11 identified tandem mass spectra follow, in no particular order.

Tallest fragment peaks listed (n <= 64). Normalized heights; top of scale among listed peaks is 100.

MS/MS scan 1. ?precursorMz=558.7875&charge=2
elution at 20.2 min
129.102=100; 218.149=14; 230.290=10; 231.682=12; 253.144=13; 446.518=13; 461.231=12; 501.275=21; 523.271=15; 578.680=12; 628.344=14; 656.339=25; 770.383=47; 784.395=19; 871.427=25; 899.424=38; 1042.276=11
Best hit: DTRSPVNEKA - 90%
Assigned peaks: 218.149 is y2; 461.231 is y4; 501.275 is y9²⁺; 628.344 is a6; 656.339 is b6; 770.383 is b7; 871.427 is a8; 899.424 is b8

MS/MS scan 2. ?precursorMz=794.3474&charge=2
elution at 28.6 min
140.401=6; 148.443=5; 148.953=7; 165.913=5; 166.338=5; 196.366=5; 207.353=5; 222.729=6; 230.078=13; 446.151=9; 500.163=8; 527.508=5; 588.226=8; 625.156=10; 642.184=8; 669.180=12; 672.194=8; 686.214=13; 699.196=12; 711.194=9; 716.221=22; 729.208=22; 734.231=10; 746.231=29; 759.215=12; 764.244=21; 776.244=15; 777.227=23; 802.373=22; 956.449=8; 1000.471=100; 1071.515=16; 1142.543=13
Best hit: DNTDAAPTPENERSA - 90%
Assigned peaks: 230.078 is b2; 446.151 is b4; 500.163 is b5-NH3; 588.226 is b6; 802.373 is y7; 1000.471 is y9; 1071.515 is y10; 1142.543 is y11

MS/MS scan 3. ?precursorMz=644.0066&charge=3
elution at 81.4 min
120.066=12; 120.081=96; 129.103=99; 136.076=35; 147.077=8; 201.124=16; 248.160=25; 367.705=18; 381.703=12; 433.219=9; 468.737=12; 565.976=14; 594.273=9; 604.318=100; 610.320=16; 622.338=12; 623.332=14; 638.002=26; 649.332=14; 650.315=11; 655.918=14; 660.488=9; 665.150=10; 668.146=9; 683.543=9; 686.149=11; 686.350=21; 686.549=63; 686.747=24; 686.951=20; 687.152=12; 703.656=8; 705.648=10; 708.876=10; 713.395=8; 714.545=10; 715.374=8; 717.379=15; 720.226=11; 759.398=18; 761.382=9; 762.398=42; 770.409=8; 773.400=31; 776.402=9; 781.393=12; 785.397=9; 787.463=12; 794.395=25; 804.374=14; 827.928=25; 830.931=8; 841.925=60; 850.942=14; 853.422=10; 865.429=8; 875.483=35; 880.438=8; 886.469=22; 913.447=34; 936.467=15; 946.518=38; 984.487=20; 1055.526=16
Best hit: DMVRFLLAAGADREHKT - 99%
Assigned peaks: 120.066 is y1; 120.081 is F immonium; 248.160 is y2; 381.703 is b6²⁺; 638.002 is p-H2O³⁺; 708.876 is b13²⁺; 762.398 is b6; 773.400 is b14²⁺; 785.397 is y6; 841.925 is b15²⁺; 875.483 is b7; 913.447 is y8; 946.518 is b8; 984.487 is y9; 1055.526 is y10

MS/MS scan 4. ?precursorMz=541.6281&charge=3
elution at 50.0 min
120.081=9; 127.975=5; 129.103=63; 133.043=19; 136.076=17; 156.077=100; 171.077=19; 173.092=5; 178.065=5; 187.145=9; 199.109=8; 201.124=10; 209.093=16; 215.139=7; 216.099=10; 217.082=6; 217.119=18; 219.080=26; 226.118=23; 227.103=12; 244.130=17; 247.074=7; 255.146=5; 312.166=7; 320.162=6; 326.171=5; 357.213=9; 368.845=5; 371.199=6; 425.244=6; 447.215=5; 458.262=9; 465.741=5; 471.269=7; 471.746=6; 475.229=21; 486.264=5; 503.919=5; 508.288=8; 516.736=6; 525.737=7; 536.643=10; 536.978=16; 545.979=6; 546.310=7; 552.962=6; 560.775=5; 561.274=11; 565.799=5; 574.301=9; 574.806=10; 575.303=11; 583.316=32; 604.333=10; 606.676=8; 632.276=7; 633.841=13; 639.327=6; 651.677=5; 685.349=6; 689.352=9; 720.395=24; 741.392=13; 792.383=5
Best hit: DKITPEVVHEKLQS - 90%
Assigned peaks: 216.099 is y2-H2O; 217.082 is y2-NH3; 226.118 is b2-H2O; 227.103 is b2-NH3; 244.130 is b2; 326.171 is PEV internal; 357.213 is b3; 371.199 is y6²⁺; 425.244 is PEVV internal; 458.262 is b4; 508.288 is HEKL internal; 565.799 is b10-H2O²⁺; 574.806 is b10²⁺; 575.303 is b10²⁺ M+1; 583.316 is y10²⁺; 604.333 is y5; 633.841 is y11²⁺; 741.392 is y6

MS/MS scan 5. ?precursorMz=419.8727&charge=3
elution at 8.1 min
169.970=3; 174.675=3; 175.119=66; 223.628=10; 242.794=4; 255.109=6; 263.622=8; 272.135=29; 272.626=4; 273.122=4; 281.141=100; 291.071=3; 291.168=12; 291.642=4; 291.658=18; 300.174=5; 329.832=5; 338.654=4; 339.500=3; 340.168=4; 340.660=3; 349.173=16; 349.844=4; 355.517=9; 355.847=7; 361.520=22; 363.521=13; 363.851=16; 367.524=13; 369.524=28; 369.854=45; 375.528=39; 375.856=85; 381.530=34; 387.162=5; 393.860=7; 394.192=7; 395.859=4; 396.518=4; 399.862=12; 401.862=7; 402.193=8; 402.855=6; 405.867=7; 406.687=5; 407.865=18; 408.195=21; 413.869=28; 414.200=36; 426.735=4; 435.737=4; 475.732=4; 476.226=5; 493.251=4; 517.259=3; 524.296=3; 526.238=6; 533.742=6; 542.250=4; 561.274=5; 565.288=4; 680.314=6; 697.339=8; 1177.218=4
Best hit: DGPRRDDRDR - 90%
Assigned peaks: 175.119 is y1; 223.628 is y3²⁺; 272.135 is y2-H2O; 272.626 is y4-NH3²⁺; 273.122 is y2-NH3; 281.141 is y4²⁺; 291.658 is b5²⁺; 338.654 is y5²⁺; 340.168 is b6-H2O²⁺; 340.660 is b6-NH3²⁺; 349.173 is b6²⁺; 381.530 is y9³⁺; 387.162 is RDD internal; 406.687 is b7²⁺; 408.195 is b4-H2O; 413.869 is p-H2O³⁺; 414.200 is p-NH3³⁺; 475.732 is b8-H2O²⁺; 476.226 is b8-NH3²⁺; 533.742 is b9-NH3²⁺; 542.250 is b9²⁺; 561.274 is y4; 565.288 is b5-NH3; 680.314 is b6-NH3; 697.339 is b6

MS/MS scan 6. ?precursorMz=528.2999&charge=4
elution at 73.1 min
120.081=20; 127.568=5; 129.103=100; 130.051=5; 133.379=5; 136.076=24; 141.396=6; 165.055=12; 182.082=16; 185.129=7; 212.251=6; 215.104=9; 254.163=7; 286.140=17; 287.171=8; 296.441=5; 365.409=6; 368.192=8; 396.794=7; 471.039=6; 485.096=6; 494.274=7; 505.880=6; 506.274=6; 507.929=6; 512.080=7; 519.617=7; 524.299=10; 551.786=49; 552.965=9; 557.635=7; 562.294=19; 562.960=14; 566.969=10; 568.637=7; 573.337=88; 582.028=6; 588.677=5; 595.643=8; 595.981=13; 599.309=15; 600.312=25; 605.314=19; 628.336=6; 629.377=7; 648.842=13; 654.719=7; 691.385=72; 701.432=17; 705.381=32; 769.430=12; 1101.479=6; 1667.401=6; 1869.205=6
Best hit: DDVFARRLEPPIKPRLTS - 90%
Assigned peaks: 120.081 is F immonium; 287.171 is y5²⁺; 368.192 is b9³⁺; 551.786 is b9²⁺; 573.337 is y5; 600.312 is b10²⁺; 648.842 is b11²⁺; 701.432 is y6; 705.381 is b12²⁺; 769.430 is b13²⁺

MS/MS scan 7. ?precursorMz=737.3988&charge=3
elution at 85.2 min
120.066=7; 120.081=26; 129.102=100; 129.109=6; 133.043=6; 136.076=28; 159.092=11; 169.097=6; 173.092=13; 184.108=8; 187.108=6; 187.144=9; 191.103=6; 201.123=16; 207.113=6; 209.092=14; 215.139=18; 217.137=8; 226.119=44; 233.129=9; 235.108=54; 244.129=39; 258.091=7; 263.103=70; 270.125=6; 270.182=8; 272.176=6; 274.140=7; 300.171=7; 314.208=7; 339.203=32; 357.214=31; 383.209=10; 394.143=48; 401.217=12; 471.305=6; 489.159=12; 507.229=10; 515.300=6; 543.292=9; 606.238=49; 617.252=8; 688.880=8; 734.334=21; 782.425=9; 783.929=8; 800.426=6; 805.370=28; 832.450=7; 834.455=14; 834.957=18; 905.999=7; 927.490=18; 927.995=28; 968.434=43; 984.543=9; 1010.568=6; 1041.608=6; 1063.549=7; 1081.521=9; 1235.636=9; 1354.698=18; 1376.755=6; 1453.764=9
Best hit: DKLWTLVSEQSRLKYATAT - 99%
Assigned peaks: 120.066 is y1; 136.076 is Y immonium; 159.092 is W immonium; 173.092 is y2-H2O; 191.103 is y2; 226.119 is b2-H2O; 244.129 is b2; 274.140 is y3-H2O; 314.208 is TLV internal; 339.203 is b3-H2O; 357.214 is b3; 383.209 is LWT-H2O internal; 401.217 is LWT internal; 515.300 is a4; 543.292 is b4; 783.929 is y14²⁺; 834.455 is y15²⁺; 834.957 is y15²⁺ M+1; 927.490 is y16²⁺; 927.995 is y16²⁺ M+1; 1010.568 is y9; 1354.698 is y12; 1453.764 is y13

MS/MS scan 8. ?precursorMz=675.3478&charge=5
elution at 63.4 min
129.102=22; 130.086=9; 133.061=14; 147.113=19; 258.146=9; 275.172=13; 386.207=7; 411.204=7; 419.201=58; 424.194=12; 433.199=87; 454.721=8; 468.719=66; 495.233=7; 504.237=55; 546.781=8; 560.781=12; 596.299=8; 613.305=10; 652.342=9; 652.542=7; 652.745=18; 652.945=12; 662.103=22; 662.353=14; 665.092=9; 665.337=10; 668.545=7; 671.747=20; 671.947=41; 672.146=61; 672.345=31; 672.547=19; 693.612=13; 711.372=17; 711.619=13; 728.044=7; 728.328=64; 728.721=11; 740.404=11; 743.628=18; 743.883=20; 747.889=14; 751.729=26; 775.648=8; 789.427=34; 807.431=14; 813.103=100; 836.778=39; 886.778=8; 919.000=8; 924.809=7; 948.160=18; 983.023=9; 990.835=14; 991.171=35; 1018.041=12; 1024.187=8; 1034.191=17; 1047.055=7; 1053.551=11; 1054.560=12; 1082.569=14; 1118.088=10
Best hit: DAQRAADHAALAQERQQLQAARQELAEQQK - 90%
Assigned peaks: 129.102 is y1-H2O; 130.086 is y1-NH3; 147.113 is y1; 258.146 is y2-NH3; 275.172 is y2; 386.207 is y3-NH3; 424.194 is b8-H2O²⁺; 433.199 is b8²⁺; 468.719 is b9²⁺; 495.233 is b10-H2O²⁺; 504.237 is b10²⁺; 560.781 is b11²⁺; 596.299 is b12²⁺; 613.305 is b6; 652.342 is y29⁵⁺; 652.542 is y29⁵⁺ M+1; 652.745 is y29⁵⁺ M+2; 652.945 is y29⁵⁺ M+3; 671.747 is p-H2O⁵⁺; 671.947 is p-NH3⁵⁺; 672.146 is p-NH3⁵⁺ M+1; 672.345 is p-NH3⁵⁺ M+2; 672.547 is p-NH3⁵⁺ M+3; 728.044 is y18³⁺; 728.328 is b7; 751.729 is y19³⁺; 789.427 is y20³⁺; 813.103 is y21³⁺; 836.778 is y22³⁺; 990.835 is b27³⁺; 991.171 is b27³⁺ M+1; 1082.569 is y18-H2O²⁺; 1118.088 is y19-H2O²⁺

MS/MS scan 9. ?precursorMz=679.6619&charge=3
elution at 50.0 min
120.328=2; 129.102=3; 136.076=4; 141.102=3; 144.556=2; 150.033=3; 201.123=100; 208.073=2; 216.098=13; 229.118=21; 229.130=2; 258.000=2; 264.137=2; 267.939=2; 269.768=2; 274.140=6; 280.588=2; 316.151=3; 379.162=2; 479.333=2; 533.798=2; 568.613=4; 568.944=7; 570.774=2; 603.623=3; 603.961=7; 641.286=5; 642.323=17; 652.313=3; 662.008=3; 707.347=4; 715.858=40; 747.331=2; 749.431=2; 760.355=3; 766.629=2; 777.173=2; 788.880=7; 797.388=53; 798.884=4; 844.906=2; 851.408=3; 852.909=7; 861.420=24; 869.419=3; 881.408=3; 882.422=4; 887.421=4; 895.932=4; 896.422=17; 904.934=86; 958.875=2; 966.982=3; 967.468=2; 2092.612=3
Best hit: DISQYFGC(+57.02)GRTGRHKPSA - 90%
Assigned peaks: 136.076 is Y immonium; 201.123 is a2; 216.098 is SQ internal; 229.118 is b2; 274.140 is y3; 316.151 is b3; 379.162 is SQY internal; 533.798 is y10²⁺; 603.623 is y16³⁺; 642.323 is y12²⁺; 707.347 is y13-NH3²⁺; 715.858 is y13²⁺; 788.880 is y14-NH3²⁺; 797.388 is y14²⁺; 852.909 is y15-NH3²⁺; 861.420 is y15²⁺; 882.422 is b15²⁺; 895.932 is y16-H2O²⁺; 896.422 is y16-NH3²⁺; 904.934 is y16²⁺

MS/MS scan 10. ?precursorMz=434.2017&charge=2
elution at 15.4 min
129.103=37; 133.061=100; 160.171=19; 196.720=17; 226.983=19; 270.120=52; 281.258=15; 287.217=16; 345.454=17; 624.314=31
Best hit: DQPSVAHN - 90%
Assigned peaks: 133.061 is y1; 270.120 is y2; 624.314 is y6

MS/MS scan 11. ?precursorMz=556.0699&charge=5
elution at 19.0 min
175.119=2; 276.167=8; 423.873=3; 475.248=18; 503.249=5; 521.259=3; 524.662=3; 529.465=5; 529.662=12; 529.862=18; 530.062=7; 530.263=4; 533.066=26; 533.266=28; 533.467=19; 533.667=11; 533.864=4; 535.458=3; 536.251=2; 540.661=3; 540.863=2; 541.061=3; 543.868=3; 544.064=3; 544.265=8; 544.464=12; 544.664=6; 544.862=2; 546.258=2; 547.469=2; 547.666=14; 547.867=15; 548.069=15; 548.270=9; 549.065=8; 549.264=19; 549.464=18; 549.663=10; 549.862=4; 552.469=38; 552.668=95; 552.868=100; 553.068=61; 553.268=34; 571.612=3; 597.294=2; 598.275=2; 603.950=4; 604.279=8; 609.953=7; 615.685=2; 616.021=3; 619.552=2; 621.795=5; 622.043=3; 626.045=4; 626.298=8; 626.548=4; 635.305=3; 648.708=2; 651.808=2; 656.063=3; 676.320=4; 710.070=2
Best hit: DNRNRVENRDRAESDKERMETR - 90%
Assigned peaks: 175.119 is y1; 276.167 is y2; 423.873 is b10³⁺; 475.248 is y7²⁺; 503.249 is y12³⁺; 533.066 is y21⁵⁺; 533.266 is y21⁵⁺ M+1; 533.467 is y21⁵⁺ M+2; 533.667 is y21⁵⁺ M+3; 536.251 is y4; 552.469 is p-H2O⁵⁺; 552.668 is p-NH3⁵⁺; 552.868 is p-NH3⁵⁺ M+1; 553.068 is p-NH3⁵⁺ M+2; 553.268 is p-NH3⁵⁺ M+3; 571.612 is b14³⁺; 609.953 is b15³⁺; 626.298 is b10-H2O²⁺; 635.305 is b10²⁺; 676.320 is y11²⁺

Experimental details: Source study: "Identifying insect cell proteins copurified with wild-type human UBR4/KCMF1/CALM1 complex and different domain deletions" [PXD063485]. This one is from Trichoplusia ni. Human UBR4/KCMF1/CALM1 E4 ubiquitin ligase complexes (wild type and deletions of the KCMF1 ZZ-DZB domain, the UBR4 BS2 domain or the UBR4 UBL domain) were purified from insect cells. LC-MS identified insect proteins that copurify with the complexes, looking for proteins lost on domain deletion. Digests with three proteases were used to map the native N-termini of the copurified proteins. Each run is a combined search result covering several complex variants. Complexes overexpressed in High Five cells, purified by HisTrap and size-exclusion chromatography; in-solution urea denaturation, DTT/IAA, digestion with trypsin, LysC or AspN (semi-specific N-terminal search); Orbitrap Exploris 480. Conditions of this sample: strain: High Five cells; material: purified recombinant human UBR4/KCMF1/CALM1 complex with copurified insect proteins; extract: HisTrap affinity and size-exclusion purification. Proteins were proteolysed with Asp-N. Note that the data were acquired on Orbitrap Exploris 480 with HCD fragmentation.